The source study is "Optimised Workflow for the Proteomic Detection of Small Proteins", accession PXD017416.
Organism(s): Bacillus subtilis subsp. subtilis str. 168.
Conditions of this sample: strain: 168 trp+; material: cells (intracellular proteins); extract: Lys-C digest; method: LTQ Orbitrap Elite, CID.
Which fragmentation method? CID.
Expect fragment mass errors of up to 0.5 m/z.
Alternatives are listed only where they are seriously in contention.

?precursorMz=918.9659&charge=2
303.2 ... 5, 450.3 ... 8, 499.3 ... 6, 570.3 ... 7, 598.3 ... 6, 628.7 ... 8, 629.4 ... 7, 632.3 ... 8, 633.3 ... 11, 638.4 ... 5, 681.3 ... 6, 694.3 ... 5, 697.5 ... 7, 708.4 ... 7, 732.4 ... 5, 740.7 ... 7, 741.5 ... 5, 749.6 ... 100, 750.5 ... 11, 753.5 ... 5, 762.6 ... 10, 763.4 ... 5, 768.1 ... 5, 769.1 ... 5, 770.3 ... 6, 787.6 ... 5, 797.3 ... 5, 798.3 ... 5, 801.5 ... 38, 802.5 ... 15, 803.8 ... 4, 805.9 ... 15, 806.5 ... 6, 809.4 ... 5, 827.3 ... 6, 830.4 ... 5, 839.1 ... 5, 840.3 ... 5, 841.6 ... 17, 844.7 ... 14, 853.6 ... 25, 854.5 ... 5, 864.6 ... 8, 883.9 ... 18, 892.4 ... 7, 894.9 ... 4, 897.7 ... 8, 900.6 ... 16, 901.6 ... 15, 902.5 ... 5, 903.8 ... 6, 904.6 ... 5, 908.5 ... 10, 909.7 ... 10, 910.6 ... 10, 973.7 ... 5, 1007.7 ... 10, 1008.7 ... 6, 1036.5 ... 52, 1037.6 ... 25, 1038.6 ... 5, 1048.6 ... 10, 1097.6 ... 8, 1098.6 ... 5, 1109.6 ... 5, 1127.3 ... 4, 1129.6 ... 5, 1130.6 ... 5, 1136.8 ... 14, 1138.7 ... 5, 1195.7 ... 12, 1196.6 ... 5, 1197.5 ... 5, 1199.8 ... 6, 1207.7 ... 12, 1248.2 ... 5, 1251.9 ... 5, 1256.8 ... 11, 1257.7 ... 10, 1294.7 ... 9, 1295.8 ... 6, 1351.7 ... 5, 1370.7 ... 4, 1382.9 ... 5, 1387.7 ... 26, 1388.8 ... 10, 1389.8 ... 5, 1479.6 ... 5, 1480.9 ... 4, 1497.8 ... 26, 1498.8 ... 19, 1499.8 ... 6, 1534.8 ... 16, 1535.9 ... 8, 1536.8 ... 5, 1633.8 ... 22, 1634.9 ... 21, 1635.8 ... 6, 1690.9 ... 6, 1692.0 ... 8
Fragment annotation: 303.2 is y3; 450.3 is y4; 638.4 is y6; 708.4 is b7; 749.6 is y14^2+; 801.5 is y7; 802.5 is y7 M+1; 805.9 is y15^2+; 841.6 is y16^2+; 864.6 is b8; 1036.5 is b10; 1037.6 is b10 M+1; 1129.6 is y10; 1130.6 is y10 M+1; 1256.8 is b12; 1257.7 is b12 M+1; 1370.7 is b13-NH3; 1387.7 is b13; 1388.8 is b13 M+1; 1497.8 is y14; 1498.8 is y14 M+1; 1534.8 is b14; 1535.9 is b14 M+1; 1633.8 is b15; 1634.9 is b15 M+1; 1690.9 is b16
Likeliest peptide: (+26.02)-EALPGTIRGDYGMFVGK
Probability correct: 85%
Precursor error: -3.7 ppm
Backbone bonds with an ion: 12 of 16
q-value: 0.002
Protein's organism: Bacillus subtilis
Precursor neutral mass: 1835.917 Da